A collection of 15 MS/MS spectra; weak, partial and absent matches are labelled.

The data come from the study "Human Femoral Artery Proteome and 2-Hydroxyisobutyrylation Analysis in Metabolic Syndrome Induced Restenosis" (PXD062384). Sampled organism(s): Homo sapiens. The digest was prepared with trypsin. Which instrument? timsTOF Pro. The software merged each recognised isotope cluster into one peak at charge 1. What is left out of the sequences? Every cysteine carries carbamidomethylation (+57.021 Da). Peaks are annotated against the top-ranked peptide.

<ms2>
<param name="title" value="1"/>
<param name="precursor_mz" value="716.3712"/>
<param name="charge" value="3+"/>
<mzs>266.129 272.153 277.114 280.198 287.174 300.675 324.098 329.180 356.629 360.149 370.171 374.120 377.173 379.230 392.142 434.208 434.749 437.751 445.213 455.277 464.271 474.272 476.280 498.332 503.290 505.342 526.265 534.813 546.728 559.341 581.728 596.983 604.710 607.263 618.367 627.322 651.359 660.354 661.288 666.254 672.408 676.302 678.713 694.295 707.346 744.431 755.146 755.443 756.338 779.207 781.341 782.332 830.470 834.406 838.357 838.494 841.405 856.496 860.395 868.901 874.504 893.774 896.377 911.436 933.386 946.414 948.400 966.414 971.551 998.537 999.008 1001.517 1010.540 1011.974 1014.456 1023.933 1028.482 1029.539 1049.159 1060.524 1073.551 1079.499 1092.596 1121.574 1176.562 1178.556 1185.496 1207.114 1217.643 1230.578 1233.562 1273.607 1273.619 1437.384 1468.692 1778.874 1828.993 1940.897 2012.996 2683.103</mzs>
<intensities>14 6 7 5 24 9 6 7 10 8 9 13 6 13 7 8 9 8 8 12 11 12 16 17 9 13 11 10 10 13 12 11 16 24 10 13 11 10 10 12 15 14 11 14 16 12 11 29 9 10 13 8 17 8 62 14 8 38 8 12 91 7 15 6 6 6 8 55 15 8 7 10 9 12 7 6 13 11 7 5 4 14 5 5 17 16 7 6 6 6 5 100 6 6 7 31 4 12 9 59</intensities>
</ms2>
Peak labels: y3 +DSR at 377.173, y5 +TE at 607.263, y6 +S at 694.295, y7 +S at 781.341, y8 +G at 838.357, y10 +AG at 966.414, y11 +L at 1079.499, y12 +P at 1176.562, y13 +P at 1273.607, b4 at 379.230, b5 +P at 476.280, b7 +PV at 672.408, b9 +TT at 874.504, b10 +P at 971.551, y3-NH3 at 360.149, y6-H2O at 676.302, y10-H2O at 948.400, b8-H2O at 755.443, b9-H2O at 856.496
Likeliest peptide: LPAPPPVTTPPLAGGSSTEDSR, 98%
Calculated mass: 2146.0906 Da | Precursor neutral mass: 2146.092 Da | Order taken from the database: L1-P4, P6-V7, A13-G14, T18-E19, D20-R22

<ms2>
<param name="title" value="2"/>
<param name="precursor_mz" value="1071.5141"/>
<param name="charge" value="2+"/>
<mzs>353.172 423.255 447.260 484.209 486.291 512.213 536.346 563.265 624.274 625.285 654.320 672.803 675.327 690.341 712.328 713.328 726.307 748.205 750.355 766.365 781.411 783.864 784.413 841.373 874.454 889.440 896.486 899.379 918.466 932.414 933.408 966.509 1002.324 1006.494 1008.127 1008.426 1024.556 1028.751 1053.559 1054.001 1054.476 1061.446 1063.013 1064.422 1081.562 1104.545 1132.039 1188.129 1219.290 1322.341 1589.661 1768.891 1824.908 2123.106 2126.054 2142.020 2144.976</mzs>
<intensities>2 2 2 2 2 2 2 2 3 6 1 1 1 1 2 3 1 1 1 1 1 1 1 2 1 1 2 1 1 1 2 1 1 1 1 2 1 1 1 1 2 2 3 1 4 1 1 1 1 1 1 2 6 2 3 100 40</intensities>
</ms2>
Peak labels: y3 +YLK at 423.255, y4 +I at 536.346, y7 +LCS at 896.486, y8 +Q at 1024.556, y9 +G at 1081.562, y16 at 1824.908, b4 at 512.213, b5 +L at 625.285, b6 +S at 712.328, b7 +E at 841.373, b9 +GY at 1061.446, y6-NH3 at 766.365, y13-H2O++ at 750.355, b14-NH3 at 1589.661, b16-NH3++ at 933.408, prec-NH3++ at 1063.013, prec at 2142.020
Likeliest peptide: MWGHLSEGYGQLCSIYLK, 99%
Calculated mass: 2141.0074 Da | Precursor neutral mass: 2141.014 Da | Order taken from the database: M1-W2, G3-H4, G8-Y9, L12-S14, Y16-K18

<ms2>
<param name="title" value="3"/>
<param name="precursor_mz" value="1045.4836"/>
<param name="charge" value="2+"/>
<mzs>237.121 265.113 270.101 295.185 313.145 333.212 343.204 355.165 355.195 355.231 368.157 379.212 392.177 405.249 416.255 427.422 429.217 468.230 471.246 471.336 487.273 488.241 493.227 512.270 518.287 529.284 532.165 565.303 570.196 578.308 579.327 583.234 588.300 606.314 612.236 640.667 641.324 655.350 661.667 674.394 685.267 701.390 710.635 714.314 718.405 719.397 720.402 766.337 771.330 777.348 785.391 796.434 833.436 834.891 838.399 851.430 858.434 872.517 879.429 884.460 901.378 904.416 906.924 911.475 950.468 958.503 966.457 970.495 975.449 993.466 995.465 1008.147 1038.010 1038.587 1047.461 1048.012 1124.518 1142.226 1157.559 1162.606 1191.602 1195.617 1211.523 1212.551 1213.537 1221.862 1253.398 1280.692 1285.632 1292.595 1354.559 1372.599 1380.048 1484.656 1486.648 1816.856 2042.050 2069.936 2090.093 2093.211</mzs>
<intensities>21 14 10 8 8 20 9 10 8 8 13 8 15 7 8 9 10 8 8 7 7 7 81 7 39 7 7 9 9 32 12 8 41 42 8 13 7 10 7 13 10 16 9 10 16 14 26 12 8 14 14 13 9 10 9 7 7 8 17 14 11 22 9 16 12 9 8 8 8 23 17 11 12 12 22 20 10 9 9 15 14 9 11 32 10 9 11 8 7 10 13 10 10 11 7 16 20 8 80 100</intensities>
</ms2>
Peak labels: y3 +SVK at 333.212, y5 +NA at 518.287, y7 +LS at 718.405, y8 +D at 833.436, y9 +C at 993.466, y10 +M at 1124.518, y11 +S at 1211.523, y13 +LC at 1484.656, b4 at 493.227, b5 +L at 606.314, b6 +L at 719.397, b7 +C at 879.429, b8 +S at 966.457, y9-H2O at 975.449, y16-H2O++ at 904.416, b5-H2O at 588.300, b6-H2O at 701.390, b11-H2O at 1354.559, a2 at 237.121, a7 at 851.430
Likeliest peptide: TYLDLLCSMCDLSNASVK, 99%
Calculated mass: 2088.9530 Da | Precursor neutral mass: 2088.953 Da | Order taken from the database: T1-D4, L12-S13, N14-A15, S16-K18

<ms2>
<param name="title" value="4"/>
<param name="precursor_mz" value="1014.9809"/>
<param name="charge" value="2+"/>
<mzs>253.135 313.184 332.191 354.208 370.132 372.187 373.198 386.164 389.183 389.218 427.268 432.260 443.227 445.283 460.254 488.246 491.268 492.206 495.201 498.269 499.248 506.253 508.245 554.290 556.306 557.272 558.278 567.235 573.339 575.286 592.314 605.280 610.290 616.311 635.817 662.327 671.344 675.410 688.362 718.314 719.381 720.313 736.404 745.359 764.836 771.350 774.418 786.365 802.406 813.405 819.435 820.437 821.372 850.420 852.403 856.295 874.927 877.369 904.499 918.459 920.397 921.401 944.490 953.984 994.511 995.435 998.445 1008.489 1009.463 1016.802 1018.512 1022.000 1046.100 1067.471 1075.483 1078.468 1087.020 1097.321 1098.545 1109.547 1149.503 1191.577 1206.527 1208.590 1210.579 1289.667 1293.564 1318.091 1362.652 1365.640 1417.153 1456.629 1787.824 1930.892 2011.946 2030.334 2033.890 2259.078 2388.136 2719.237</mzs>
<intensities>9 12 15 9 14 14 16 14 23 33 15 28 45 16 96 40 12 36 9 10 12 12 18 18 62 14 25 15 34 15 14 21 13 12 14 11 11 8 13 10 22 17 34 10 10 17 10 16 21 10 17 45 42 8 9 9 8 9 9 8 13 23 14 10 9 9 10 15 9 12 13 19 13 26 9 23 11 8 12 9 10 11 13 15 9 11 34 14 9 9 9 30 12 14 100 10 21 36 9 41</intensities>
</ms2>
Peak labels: y4 at 492.206, y5 +I at 605.280, y6 +D at 720.313, y7 +T at 821.372, y10 +NDV at 1149.503, y11 +G at 1206.527, y12 +S at 1293.564, y13 +Y at 1456.629, y16 +FAL at 1787.824, b3 +QLF at 389.218, b4 +A at 460.254, b5 +L at 573.339, b6 +Y at 736.404, b9 +SGN at 994.511, b10 +D at 1109.547, b11 +V at 1208.590, b3-NH3 at 372.187, b4-NH3 at 443.227, b5-NH3 at 556.306, b6-NH3 at 719.381, b11-NH3 at 1191.577, a4 at 432.260, int. LFAL at 445.283
Likeliest peptide: QLFALYSGNDVTDISDDR, 99%
Calculated mass: 2027.9436 Da | Precursor neutral mass: 2027.947 Da | Order taken from the database: Q1-L2, S15-R18

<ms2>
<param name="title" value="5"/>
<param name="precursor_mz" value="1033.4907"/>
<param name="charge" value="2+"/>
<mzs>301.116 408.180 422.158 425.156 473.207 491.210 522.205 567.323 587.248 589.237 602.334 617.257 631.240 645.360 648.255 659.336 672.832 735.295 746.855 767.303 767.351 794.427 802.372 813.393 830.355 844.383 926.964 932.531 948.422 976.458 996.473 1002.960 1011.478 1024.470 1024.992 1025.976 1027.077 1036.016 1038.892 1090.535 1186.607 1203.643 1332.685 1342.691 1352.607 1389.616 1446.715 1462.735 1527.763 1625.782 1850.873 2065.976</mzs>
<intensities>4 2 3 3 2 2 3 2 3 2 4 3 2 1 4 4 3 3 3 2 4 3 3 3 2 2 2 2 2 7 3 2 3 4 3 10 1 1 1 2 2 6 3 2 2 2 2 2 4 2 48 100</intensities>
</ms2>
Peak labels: y10 at 1090.535, y11 +L at 1203.643, y12 +E at 1332.685, y16 at 1850.873, y17++ +T at 976.458, b11 at 1389.616, y6-H2O at 602.334, y11-NH3 at 1186.607, b5-H2O at 587.248, prec-H2O++ at 1024.470, prec-NH3++ at 1024.992, prec at 2065.976, int. EYE at 422.158, int. PEYEE at 648.255
Likeliest peptide: NTPEYEELCPRGPGFATK, 90%
Calculated mass: 2064.9575 Da | Precursor neutral mass: 2064.967 Da | Order taken from the database: P3-E6, C9-R11, G12-K18

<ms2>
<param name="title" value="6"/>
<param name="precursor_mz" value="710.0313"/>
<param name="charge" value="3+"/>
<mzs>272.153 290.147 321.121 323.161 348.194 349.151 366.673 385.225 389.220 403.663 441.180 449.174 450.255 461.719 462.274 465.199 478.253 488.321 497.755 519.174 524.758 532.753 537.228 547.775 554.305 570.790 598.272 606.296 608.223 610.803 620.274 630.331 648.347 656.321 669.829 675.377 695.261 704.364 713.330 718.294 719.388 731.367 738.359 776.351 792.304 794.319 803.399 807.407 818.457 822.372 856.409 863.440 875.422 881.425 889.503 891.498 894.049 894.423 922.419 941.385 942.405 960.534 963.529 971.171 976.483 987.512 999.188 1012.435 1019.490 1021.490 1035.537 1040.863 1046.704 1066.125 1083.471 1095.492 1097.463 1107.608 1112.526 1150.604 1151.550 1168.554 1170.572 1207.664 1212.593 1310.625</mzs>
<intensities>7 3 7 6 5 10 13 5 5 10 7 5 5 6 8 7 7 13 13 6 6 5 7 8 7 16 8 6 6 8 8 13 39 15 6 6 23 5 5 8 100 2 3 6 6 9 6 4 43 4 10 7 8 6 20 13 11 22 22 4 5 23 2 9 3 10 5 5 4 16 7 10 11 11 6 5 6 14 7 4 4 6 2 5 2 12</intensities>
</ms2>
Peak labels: y4 at 488.321, y5 +C at 648.347, y6 +A at 719.388, y7 +V at 818.457, y8 +A at 889.503, y9 +A at 960.534, y10 +F at 1107.608, y10++ at 554.305, b7 at 922.419, b7++ at 461.719, b8 +V at 1021.490, b9 +F at 1168.554, b11 +AA at 1310.625, y5-H2O at 630.331, b9-NH3 at 1151.550, prec-NH3+++ at 704.364, int. YGQ at 349.151, int. VFAA at 389.220
Likeliest peptide: VKYGQCWVFAAVACTVLR, 90%
Calculated mass: 2127.0758 Da | Precursor neutral mass: 2127.072 Da | Order taken from the database: V1-W7, T15-R18

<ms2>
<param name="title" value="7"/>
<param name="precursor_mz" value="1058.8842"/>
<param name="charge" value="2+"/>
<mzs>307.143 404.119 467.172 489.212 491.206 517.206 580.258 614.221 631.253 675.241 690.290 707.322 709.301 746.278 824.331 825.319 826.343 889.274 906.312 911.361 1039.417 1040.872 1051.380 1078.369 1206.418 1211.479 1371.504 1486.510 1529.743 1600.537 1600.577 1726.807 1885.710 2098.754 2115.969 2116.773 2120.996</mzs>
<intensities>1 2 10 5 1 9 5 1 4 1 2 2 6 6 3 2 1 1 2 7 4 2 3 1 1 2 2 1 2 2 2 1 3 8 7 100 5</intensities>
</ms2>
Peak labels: y2 +CK at 307.143, y3 +C at 467.172, y4 +L at 580.258, y5 +E at 709.301, y6 +D at 824.331, y7 +S at 911.361, y8 +Q at 1039.417, y10 +GD at 1211.479, y11 +C at 1371.504, y12 +D at 1486.510, y13 +N at 1600.577, y16 +DGI at 1885.710, b4 at 404.119, b5 +I at 517.206, b6 +N at 631.253, b7 +D at 746.278, b8 +C at 906.312, b10 +GD at 1078.369, b11 +Q at 1206.418, b6-NH3 at 614.221, b8-NH3 at 889.274, a5 at 489.212, prec at 2116.773
Likeliest peptide: ACDGINDCGDQSDELCCK, 99%
Calculated mass: 2115.7602 Da | Precursor neutral mass: 2115.754 Da | Order taken from the database: A1-C2, D3-G4, G9-D10, C17-K18

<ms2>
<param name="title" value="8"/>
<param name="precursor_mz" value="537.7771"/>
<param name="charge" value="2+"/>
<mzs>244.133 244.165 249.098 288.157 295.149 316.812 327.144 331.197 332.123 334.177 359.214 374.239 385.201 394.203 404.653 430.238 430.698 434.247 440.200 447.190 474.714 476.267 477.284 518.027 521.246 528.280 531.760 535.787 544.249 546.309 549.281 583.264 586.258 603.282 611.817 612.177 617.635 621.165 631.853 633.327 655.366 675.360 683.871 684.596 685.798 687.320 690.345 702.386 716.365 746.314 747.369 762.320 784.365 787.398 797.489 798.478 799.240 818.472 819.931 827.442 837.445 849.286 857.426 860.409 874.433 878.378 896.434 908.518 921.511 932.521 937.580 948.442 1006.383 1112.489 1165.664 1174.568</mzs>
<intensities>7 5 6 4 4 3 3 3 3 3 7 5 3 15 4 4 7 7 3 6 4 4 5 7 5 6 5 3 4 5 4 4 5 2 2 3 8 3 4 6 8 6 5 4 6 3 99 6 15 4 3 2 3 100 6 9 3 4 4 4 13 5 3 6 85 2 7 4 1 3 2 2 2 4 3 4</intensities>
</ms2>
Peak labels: y5 at 690.345, y6 +P at 787.398, y6++ at 394.203, y7 +S at 874.433, b3 +SLS at 288.157, b4 +P at 385.201
Likeliest peptide: SLSPCRAQR, 50%
Precursor neutral mass: 1073.540 Da

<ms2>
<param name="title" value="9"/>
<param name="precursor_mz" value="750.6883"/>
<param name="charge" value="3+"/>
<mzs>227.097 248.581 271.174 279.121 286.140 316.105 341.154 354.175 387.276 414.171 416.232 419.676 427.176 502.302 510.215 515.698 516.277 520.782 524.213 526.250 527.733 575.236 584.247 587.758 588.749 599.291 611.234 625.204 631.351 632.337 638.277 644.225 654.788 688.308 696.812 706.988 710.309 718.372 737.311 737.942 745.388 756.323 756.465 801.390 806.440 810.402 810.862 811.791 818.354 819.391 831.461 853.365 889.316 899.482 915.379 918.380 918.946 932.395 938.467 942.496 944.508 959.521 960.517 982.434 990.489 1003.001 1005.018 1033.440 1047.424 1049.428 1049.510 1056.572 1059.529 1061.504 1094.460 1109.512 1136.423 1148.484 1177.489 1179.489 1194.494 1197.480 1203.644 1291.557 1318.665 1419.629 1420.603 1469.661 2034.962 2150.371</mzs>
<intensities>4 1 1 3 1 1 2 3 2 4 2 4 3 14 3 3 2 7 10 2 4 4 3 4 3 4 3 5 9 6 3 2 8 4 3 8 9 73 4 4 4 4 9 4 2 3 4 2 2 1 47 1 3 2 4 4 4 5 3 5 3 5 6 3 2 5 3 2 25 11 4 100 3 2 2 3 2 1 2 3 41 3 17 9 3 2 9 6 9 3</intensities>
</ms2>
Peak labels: y3 +VIR at 387.276, y4 +D at 502.302, y5 +E at 631.351, y6 +S at 718.372, y7 +L at 831.461, y7++ at 416.232, y8 +Q at 959.521, y9 +P at 1056.572, y10 +F at 1203.644, y16 at 2034.962, b7 at 918.380, b8 +E at 1047.424, b8++ at 524.213, b9 +F at 1194.494, b10 +P at 1291.557, b11++ +Q at 710.309, b15++ at 932.395, y2-NH3 at 271.174, y8-NH3 at 942.496, b5-NH3 at 625.204, b6-H2O at 737.311, b8-NH3++ at 515.698, b9-H2O++ at 588.749
Likeliest peptide: NTCEHIYEFPQLSEDVIR, 99%
Calculated mass: 2249.0423 Da | Precursor neutral mass: 2249.043 Da | Order taken from the database: N1-T2, C3-Y7, V16-R18

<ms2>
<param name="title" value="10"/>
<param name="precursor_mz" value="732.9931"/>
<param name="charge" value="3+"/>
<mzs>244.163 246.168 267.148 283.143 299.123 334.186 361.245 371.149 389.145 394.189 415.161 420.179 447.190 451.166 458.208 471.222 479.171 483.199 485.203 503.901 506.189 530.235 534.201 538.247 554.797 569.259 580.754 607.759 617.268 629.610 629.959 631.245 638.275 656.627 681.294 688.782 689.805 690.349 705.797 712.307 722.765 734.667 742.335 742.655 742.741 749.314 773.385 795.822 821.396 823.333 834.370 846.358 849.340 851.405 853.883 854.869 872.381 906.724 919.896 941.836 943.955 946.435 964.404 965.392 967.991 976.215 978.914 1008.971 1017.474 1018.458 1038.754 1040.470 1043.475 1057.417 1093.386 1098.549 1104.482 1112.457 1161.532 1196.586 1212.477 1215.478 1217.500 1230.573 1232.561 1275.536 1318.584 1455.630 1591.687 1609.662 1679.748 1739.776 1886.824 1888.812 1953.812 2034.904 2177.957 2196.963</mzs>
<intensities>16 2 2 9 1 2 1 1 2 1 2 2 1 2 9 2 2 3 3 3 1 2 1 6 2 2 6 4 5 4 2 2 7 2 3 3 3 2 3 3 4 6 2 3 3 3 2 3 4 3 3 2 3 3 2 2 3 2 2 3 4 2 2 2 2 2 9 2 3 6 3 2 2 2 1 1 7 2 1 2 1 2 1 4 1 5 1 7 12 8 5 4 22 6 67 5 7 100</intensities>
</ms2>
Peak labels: y2 +PK at 244.163, y6 at 690.349, y7 +M at 821.396, y12 at 1318.584, y13 +H at 1455.630, y15 +FH at 1739.776, y16 +F at 1886.824, y17++ +F at 1017.474, b3 +YFF at 458.208, b5 +FH at 742.335, b9++ at 580.754, b10 +D at 1275.536, b10++ at 638.275, b11++ +T at 688.782, b15++ at 919.896, b16 +D at 1953.812, y11-NH3++ at 607.759, b13-H2O++ at 795.822, a2 at 283.143, prec at 2196.963, int. TVMD at 447.190, int. FFHH at 569.259
Likeliest peptide: YFFFHHSHGDTMTVMDPK, 99%
Calculated mass: 2195.9557 Da | Precursor neutral mass: 2195.957 Da | Order taken from the database: F4-H5, S7-G9, T13-M15, P17-K18

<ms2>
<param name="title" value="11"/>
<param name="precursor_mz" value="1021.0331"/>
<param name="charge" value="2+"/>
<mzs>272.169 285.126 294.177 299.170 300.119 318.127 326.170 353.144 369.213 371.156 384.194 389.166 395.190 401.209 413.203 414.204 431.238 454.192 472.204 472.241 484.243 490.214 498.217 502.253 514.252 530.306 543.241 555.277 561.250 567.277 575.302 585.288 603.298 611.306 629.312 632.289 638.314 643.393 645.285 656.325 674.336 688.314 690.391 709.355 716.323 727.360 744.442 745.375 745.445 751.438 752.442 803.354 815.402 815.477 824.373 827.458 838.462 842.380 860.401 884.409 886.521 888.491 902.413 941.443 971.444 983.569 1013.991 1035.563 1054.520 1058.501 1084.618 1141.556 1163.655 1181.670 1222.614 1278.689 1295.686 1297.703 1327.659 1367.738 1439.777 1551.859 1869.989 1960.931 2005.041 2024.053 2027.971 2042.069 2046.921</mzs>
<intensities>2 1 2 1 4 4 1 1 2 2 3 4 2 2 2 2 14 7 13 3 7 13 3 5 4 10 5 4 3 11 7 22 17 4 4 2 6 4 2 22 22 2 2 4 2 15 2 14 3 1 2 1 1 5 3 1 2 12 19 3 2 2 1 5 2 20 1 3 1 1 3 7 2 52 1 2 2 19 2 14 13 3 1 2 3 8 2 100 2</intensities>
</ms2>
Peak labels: y2 +FK at 294.177, y3 +H at 431.238, y4 +V at 530.306, y5 +I at 643.393, y6 +T at 744.442, y7 +A at 815.477, y8 +A at 886.521, y9 +P at 983.569, y10 +T at 1084.618, y11 +P at 1181.670, y13 +AD at 1367.738, y15 +LA at 1551.859, b4 at 389.166, b5 +T at 490.214, b6 +L at 603.298, b7 +A at 674.336, b8 +A at 745.375, b9 +D at 860.401, b11 +PT at 1058.501, y11-H2O at 1163.655, y12-H2O at 1278.689, b4-H2O at 371.156, b5-H2O at 472.204, b6-H2O at 585.288, b7-H2O at 656.325, b8-H2O at 727.360, b9-H2O at 842.380, a6 at 575.302, int. TSE-H2O at 300.119, int. TSE at 318.127
Likeliest peptide: ATSETLAADPTPAATIVHFK, 99%
Calculated mass: 2040.0528 Da | Precursor neutral mass: 2040.052 Da | Order taken from the database: A1-E4, F19-K20

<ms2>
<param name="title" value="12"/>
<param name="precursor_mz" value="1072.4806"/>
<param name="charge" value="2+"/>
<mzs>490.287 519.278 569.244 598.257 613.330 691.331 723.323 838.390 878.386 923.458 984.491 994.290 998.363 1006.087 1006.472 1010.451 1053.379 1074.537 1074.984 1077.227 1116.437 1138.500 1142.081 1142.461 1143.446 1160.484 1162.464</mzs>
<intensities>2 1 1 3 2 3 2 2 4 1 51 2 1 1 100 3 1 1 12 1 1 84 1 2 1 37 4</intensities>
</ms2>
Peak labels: y8 at 1006.472, b10 at 1138.500
Likeliest peptide: M(+15.99)M(+15.99)QTFNGAPKNKDVQCDK, 45%
Precursor neutral mass: 2142.947 Da

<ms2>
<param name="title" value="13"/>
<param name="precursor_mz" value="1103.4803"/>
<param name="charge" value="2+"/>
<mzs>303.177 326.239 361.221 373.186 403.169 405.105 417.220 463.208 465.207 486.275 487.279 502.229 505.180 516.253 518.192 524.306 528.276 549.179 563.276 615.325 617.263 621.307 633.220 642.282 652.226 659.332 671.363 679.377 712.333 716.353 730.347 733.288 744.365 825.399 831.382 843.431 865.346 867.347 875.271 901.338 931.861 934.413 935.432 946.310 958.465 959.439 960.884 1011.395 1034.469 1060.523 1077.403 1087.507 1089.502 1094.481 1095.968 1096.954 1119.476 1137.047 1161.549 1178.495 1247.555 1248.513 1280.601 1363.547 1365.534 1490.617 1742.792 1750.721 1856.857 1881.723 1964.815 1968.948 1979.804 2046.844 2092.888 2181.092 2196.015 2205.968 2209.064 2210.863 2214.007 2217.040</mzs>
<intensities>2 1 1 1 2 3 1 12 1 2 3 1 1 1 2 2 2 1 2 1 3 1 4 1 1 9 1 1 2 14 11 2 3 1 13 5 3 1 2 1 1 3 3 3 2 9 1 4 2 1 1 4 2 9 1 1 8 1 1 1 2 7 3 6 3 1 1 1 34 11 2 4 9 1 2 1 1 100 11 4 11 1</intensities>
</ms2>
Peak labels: y10 at 1119.476, y11 +E at 1248.513, b8 at 958.465, b9 +E at 1087.507, b13 at 1490.617, prec-H2O++ at 1094.481, prec at 2205.968
Likeliest peptide: NEKSEQLEEAM(+15.99)NAHSEESK, 60%
Precursor neutral mass: 2204.946 Da

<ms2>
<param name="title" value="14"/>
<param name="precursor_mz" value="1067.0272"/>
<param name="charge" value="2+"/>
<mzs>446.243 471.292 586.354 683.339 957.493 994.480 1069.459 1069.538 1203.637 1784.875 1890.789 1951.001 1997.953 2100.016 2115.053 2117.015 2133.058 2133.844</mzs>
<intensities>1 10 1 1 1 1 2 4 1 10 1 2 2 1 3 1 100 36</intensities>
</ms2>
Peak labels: y4 at 471.292, y16 at 1784.875, b4 at 446.243, prec at 2133.058
Likeliest peptide: GYKPPDEGPSEYQTIPLNK, 60%
Precursor neutral mass: 2132.040 Da

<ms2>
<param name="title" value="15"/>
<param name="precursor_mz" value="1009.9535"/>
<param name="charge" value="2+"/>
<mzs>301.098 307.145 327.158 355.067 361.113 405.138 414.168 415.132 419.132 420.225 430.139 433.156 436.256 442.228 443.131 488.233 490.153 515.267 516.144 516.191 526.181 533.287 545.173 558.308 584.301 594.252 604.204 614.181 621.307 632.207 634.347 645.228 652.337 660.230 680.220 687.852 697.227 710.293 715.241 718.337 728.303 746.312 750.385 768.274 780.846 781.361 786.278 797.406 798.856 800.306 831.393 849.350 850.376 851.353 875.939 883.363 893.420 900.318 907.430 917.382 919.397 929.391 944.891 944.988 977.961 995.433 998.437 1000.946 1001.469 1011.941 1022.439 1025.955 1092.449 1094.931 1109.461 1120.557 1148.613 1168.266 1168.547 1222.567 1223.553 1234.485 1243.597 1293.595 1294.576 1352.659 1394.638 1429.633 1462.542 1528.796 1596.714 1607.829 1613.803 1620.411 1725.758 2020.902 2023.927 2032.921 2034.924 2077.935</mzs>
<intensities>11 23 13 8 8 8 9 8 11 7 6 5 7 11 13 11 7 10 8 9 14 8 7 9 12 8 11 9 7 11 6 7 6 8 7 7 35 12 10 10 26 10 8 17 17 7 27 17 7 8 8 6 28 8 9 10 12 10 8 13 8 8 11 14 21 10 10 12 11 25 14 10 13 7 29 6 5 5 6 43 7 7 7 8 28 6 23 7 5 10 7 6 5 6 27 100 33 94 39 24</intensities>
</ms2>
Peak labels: y4 at 533.287, y6 +YT at 797.406, y10 at 1168.547, b7 at 851.353, y7-H2O at 907.430, y16-NH3++ at 944.891, prec-H2O++ at 1000.946
Likeliest peptide: LMQTTM(+15.99)EDAGQYTCVVR, 55% / LM(+15.99)QTTMEDAGQYTCVVR, 5%
Localization is not certain.
Precursor neutral mass: 2017.892 Da